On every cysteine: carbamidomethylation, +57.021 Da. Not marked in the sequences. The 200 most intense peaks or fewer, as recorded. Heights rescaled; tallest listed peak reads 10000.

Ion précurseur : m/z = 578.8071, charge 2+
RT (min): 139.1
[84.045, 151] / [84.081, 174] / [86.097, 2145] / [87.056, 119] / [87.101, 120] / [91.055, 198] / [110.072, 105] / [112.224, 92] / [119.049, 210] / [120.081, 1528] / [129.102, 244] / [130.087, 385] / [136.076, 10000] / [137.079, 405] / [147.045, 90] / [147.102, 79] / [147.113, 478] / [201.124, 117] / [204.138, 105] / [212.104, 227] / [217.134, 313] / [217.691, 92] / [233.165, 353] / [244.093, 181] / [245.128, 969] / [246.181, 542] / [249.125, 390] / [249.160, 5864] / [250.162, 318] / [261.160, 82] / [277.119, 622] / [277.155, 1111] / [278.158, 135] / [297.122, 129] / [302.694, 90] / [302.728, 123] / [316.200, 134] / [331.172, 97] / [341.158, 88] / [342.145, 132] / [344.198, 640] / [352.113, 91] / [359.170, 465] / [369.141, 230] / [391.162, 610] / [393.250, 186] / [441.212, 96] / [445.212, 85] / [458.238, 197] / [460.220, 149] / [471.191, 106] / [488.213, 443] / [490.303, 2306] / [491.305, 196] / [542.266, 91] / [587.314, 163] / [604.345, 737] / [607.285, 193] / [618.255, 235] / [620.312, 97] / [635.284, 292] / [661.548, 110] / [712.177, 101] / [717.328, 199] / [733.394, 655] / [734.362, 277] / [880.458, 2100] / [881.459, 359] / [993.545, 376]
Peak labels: 136.076: imm. Y, 249.160: a(2), 490.303: y(4), 86.097: imm. L/I, 880.458: y(7), 120.081: imm. F, 277.155: b(2), 245.128: int PF, 604.345: y(5), 733.394: y(6), 344.198: int PFV, 277.119: int FE, 391.162: int FEN, 246.181: y(2), 147.113: y(1), 359.170: int NPF, 488.213: int FENP, 137.079: imm. Y isotope, 249.125: int FE-CO, 130.087: y(1)-NH3, 993.545: y(8), 881.459: y(7) isotope, 233.165: int LF-CO, 250.162: a(2) isotope, 217.134: int PF-CO, 129.102: y(1)-H2O, 212.104: int NP, 458.238: int NPFV, 491.305: y(4) isotope, 393.250: y(3), 244.093: int EN, 84.081: imm. K-NH3, 587.314: y(5)-NH3, 84.045: imm. E-H2O, 278.158: b(2) isotope, 87.101: imm. L/I isotope, 87.056: imm. N, 261.160: int LF
Match: YLFENPFVK, confident
Elemental formula: C58H81N11O14
Precursor error: +2.8 ppm
Backbone bonds with an ion: 8 of 8
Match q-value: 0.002
Protein match: Troponin T (tnt-2, Q7Z072)
Protein positions: 327-335
Taxon: Caenorhabditis elegans
Measured neutral mass: 1155.600 Da

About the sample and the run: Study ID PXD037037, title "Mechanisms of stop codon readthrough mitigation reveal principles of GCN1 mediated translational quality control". Species in the dataset: Caenorhabditis elegans and Homo sapiens. Enzyme used for proteolysis: trypsin. Setup: Q Exactive HF, HCD.